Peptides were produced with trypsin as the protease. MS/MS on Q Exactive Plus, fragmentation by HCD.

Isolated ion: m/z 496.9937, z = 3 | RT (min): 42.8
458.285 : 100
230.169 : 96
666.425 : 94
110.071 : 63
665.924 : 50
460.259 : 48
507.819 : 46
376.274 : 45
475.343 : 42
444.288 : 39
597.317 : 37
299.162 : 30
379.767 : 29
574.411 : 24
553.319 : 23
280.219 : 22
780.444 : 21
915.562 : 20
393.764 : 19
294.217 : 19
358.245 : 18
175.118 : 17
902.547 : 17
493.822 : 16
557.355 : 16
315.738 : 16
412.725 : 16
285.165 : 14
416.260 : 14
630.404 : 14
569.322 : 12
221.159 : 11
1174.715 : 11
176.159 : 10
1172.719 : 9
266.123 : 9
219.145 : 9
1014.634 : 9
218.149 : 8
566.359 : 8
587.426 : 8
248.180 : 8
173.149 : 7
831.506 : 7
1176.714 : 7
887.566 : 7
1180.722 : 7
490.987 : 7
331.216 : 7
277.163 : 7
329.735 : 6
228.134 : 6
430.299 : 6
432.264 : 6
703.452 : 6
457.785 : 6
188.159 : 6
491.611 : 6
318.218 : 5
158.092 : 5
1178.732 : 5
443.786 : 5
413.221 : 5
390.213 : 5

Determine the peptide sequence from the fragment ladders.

The neutral mass calculated from the precursor m/z 496.9937 and charge 3+ is 1487.959 Da.

Start at 19.018 (water plus a proton) and follow the y series from the C-terminus:
y1 376.274: +357.256 = K(+229.16)
y2 475.343: +99.069 = V
y3 574.411: +99.068 = V
y4 703.452: +129.041 = E
y(n) 831.506: +128.054 = a gap, perhaps Q, or A + G
y(n) 902.547: +71.041 = A
Subtracting the last y ion from MH+: 586.42 = K(+229.16) with the terminal +229.16

b ions: N-terminus first, starting mass one proton (1.007):
b1 587.426: +586.419 = K(+229.16) with the terminal +229.16
b(n) 915.562: +328.136 = a stretch that the mass alone does not identify
b(n) 1014.634: +99.072 = V
(MH+ - H2O) less the final b ion: 456.32 = a gap, perhaps K(+229.16) + V

So far the sequence reads [+229.1629]-K[+229.1629]A[128.054]EVVK[+229.1629], with masses in place of the unread parts.

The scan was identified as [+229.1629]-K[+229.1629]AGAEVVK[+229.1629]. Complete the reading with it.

Gap 128.054 -> GA (128.059)
The peptide's calculated mass is 1487.964 Da.

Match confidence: high
Annotated peaks:
ion	m/z
y1	376.274
y2	475.343
y3	574.411
y4	703.452
y6	831.506
y6^2+	416.260
y7	902.547
b1	587.426
b1^2+	294.217
b2^2+	329.735
b3^2+	358.245
b4^2+	393.764
b5	915.562
b5^2+	458.285
b6	1014.634
b6^2+	507.819
b7^2+	557.355
a5	887.566
p-18^3+	490.987
tag ion	230.169